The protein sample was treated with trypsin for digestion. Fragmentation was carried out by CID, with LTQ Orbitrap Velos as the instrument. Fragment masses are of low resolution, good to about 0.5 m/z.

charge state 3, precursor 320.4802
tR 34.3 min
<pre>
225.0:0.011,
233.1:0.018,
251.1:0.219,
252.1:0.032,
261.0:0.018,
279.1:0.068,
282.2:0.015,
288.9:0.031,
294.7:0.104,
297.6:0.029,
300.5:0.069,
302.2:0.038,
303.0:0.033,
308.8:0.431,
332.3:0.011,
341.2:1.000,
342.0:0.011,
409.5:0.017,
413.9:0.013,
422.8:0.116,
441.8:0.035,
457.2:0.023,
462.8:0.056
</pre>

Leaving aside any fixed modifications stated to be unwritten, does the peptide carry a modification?
No, none.

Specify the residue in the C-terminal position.
K = lysine.

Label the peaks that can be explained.
a2 = 251.1, b2 = 279.1, y4^2 = 297.6, y5^2 = 341.2, y6^2 = 422.8, y3 = 457.2

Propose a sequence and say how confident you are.
DYSHYFK
P(correct): 0.99

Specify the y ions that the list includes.
y3, y4, y5 and y6.

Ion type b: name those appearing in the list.
b2.